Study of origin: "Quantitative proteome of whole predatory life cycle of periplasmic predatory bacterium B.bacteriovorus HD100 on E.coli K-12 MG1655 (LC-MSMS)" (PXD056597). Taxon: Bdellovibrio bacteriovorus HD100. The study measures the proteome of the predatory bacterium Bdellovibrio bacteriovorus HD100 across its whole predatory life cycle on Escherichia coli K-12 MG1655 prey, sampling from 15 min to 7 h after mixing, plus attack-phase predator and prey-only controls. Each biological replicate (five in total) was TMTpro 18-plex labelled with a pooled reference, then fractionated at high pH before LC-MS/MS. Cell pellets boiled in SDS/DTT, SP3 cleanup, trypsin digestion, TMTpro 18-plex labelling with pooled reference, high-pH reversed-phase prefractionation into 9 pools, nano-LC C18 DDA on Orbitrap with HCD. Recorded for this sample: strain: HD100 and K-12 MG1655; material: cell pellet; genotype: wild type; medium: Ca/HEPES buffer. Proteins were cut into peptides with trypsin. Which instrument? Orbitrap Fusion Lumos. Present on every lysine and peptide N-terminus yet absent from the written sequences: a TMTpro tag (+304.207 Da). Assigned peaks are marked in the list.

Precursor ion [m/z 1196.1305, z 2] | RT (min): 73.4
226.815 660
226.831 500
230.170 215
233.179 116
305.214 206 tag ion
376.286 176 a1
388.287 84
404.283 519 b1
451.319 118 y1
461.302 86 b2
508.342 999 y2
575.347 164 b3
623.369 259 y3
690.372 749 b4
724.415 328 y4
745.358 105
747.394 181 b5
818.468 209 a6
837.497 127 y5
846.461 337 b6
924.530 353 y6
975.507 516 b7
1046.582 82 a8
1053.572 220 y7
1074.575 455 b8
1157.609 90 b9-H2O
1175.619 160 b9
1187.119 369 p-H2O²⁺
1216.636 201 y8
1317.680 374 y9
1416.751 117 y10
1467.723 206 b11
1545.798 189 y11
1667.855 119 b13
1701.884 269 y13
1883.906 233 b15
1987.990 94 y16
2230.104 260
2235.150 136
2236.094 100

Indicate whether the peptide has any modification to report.
Nope.

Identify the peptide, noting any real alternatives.
VGNDGVEVTYESLTDGK 99%

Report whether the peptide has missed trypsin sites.
Missed sites: 0.

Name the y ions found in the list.
y1, y2, y3, y4, y5, y6, y7, y8, y9, y10, y11, y13 and y16.

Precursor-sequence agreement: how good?
The calculated m/z is 1196.1304, so the error is +0.1 ppm.

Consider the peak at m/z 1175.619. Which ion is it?
Peak m/z 1175.619 -> b9: the first 9 residues (VGNDGVEVT), charge 1+.